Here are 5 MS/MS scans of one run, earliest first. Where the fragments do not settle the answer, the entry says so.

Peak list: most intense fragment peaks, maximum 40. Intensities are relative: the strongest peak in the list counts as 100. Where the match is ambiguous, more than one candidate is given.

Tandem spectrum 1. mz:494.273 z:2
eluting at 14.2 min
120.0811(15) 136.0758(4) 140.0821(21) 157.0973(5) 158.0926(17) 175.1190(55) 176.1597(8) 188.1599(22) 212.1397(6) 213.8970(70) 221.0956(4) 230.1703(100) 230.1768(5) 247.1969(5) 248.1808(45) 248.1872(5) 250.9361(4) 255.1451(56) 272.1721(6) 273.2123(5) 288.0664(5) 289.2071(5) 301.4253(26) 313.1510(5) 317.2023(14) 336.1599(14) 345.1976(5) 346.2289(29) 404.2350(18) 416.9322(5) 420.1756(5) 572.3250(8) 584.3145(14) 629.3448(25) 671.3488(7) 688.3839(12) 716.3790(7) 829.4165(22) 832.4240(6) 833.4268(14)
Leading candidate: [+229.1629]-SSPAGSPR - good
Backbone bonds with an ion: 6 of 7
Protein's organism: Mus musculus
Measured neutral mass: 986.531 Da
Fragment assignments: 230.1703: tag ion | 255.1451: y2-17 | 175.1190: y1 | 629.3448: b5 | 404.2350: b2 | 158.0926: y1-17 | 584.3145: y6 | 317.2023: b1 | 688.3839: a6 | 572.3250: b4 | 716.3790: b6 | 671.3488: y7 | 272.1721: y2 | 313.1510: int(SPAG) | 289.2071: a1

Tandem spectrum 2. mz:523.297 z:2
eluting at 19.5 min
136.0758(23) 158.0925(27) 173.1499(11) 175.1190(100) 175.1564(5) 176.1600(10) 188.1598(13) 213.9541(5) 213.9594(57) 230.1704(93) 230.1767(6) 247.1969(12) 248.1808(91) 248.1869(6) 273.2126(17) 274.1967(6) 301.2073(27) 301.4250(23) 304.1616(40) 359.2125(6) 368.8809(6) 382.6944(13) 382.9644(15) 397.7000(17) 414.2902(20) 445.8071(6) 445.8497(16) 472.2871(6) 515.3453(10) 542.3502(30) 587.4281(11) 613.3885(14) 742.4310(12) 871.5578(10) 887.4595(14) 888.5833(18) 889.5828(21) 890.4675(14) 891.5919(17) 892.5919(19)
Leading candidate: [+229.1629]-AIQAEER - fair
Measured neutral mass: 1044.579 Da
Fragment assignments: 175.1190: y1 | 230.1704: tag ion | 304.1616: y2 | 542.3502: b3 | 301.2073: b1 | 158.0925: y1-17 | 414.2902: b2 | 273.2126: a1 | 613.3885: b4 | 742.4310: b5

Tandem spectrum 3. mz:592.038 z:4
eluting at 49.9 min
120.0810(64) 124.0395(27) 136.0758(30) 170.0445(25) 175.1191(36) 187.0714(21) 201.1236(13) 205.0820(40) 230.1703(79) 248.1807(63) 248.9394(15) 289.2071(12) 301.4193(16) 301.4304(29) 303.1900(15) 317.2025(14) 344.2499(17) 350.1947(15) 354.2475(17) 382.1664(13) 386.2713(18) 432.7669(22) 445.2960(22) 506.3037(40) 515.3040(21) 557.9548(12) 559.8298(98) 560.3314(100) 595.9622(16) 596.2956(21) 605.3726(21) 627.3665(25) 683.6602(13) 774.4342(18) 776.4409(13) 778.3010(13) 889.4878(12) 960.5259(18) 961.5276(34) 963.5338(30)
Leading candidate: [+229.1629]-RHVLEYNEERDDFDLDA - fair
Measured neutral mass: 2364.123 Da
Fragment assignments: 230.1703: tag ion | 120.0810: immonium F | 205.0820: y2 | 506.3037: b2-17 | 136.0758: immonium Y | 432.7669: b5^2 | 596.2956: b12^3 13C | 187.0714: y2-18 | 605.3726: b3-17 | 386.2713: b1 | 595.9622: b12^3 | 303.1900: b3-17^2

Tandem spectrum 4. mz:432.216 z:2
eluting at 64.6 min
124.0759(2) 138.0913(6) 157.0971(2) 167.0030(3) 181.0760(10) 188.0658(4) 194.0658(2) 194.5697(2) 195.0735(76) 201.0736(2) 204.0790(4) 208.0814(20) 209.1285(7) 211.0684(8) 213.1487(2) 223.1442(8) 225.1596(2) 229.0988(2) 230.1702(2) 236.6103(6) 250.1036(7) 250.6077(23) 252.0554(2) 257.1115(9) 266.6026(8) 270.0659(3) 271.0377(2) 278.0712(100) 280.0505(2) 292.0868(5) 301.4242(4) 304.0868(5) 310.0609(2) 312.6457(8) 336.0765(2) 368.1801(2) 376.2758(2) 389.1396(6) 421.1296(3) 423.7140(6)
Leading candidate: no peptide assigned
Measured neutral mass: 862.417 Da

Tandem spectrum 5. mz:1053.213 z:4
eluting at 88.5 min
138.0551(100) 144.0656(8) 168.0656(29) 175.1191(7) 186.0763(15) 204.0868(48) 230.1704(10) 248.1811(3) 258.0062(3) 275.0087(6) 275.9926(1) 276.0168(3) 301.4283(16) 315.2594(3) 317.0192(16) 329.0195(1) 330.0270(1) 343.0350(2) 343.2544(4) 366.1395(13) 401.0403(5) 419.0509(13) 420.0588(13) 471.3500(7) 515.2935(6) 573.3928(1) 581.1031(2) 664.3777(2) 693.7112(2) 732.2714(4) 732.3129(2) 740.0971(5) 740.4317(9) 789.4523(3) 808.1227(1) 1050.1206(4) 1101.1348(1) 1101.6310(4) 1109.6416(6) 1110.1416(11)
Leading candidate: unassigned
Measured neutral mass: 4208.823 Da

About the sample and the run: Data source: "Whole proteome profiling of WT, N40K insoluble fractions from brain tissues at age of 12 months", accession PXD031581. Sample species: Mus musculus. Sample conditions: run type: fraction series; material: hippocampus; time: 12 months of age; extract: RIPA-insoluble fraction (8 M urea, 2% SDS); tmt mix: wild type and N40K transgenic; fraction: 25. Peptides were produced with trypsin as the protease. Precursors were fragmented using HCD; instrument: Q Exactive HF.